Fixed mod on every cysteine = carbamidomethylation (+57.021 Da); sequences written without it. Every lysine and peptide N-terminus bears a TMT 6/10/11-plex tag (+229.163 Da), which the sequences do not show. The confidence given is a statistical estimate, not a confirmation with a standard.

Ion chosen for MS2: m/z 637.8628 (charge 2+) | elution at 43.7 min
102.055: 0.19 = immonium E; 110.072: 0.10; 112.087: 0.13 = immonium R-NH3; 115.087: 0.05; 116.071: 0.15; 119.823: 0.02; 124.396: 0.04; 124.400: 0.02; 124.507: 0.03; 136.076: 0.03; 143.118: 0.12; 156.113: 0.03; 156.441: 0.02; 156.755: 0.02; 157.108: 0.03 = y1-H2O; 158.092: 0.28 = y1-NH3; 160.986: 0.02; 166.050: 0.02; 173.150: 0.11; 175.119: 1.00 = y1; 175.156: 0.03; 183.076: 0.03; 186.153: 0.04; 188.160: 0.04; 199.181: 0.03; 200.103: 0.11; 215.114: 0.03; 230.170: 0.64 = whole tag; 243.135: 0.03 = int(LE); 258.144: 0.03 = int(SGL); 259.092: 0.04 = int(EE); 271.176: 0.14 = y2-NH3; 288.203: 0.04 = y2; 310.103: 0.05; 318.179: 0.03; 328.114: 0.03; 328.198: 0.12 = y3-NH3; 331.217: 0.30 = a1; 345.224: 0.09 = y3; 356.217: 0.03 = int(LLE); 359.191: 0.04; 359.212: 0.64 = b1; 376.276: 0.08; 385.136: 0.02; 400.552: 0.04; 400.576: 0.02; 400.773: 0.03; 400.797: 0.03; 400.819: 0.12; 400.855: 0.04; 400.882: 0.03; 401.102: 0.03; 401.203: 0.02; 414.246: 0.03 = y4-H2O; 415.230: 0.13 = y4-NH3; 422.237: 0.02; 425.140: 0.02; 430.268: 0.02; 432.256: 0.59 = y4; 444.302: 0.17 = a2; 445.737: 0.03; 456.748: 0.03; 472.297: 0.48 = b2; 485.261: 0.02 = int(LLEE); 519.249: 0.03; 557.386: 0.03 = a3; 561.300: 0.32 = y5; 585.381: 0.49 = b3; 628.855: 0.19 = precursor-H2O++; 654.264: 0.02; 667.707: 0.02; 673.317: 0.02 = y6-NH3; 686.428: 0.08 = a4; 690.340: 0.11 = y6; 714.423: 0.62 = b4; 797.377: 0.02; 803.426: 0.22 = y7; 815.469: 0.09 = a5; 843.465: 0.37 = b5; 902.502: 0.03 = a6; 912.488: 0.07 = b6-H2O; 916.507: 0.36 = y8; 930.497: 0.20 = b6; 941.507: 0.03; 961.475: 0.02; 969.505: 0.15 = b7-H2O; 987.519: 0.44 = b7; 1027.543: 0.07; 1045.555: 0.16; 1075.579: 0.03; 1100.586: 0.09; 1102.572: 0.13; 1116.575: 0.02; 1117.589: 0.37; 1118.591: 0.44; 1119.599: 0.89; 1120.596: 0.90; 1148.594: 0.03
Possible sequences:
  ELLEESGLR: high
PTMs: only the fixed ones; Formula: C52[13C]4H96N13[15N]O19; Cleavages seen: 8 of 8; Protein: Oxidized purine nucleoside triphosphate hydrolase (Nudt1, P53369); Precursor neutral mass: 1273.711 Da; Order not fixed by the main ion series: none

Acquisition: Organism: Rattus norvegicus. Digestion: trypsin. Instrument: Q Exactive (fragmentation by HCD).